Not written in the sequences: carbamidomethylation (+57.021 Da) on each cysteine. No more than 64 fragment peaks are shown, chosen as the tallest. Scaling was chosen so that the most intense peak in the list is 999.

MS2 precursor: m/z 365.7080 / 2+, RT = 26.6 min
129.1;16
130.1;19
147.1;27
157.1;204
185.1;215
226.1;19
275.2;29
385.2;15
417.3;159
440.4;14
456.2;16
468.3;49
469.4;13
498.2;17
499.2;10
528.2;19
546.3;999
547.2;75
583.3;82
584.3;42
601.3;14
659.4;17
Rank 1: ALEAAQK
Assignment confidence: tentative
Other candidates: ALEAAGAK, speculative
Matched peaks (top candidate):
147.1 y1
275.2 y2
417.3 y4
546.3 y5
185.1 b2
385.2 b4
456.2 b5
584.3 b6
157.1 a2
547.2 y5 isotope

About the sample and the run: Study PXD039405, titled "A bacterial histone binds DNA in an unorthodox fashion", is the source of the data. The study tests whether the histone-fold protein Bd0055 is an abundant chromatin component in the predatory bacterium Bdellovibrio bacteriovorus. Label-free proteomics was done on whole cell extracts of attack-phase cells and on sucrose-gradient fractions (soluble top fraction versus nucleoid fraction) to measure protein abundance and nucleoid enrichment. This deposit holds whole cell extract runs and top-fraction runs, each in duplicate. The proteins had been digested by trypsin. The peptide ions were fragmented by CID. The fragment scans are low resolution (about ±0.5 m/z).